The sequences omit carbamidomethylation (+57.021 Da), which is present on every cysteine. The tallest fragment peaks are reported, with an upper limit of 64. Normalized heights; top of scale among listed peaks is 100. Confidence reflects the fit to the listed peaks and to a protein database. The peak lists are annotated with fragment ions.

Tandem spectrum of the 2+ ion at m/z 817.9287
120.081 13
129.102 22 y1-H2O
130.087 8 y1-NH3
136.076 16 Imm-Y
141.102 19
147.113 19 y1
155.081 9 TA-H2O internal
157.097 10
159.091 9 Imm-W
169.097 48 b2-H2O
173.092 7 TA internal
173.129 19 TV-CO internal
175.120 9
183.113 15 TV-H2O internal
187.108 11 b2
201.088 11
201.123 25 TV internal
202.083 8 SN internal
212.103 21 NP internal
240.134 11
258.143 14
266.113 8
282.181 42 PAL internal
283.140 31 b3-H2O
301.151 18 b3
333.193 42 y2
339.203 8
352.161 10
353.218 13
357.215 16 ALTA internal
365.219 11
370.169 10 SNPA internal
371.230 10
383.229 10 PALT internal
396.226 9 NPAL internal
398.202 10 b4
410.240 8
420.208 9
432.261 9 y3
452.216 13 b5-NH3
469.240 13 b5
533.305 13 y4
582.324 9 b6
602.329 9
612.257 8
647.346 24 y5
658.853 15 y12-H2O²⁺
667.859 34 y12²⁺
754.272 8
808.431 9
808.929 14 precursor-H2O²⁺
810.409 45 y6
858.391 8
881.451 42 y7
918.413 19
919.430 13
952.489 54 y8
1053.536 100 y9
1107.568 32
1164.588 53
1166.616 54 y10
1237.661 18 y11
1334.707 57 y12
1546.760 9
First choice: VSNPALTAAYNTVWK, probability 0.99
Elemental formula: C75H115N19O22; Error: -2.2 ppm; Explained intensity: 74%; Bond coverage: 13 of 14; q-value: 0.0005; Termini: one end was not made by the enzyme; Stretches of unproven order: V1-S2

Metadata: The sample was prepared from Ectocarpus siliculosus. Sample details: strain: Ec32; material: histones from isolated nuclei; extract: acid-extracted histones, SDS-PAGE gel band, protease digest. Protease used: trypsin. MS instrument: Q Exactive HF-X | fragmentation: HCD.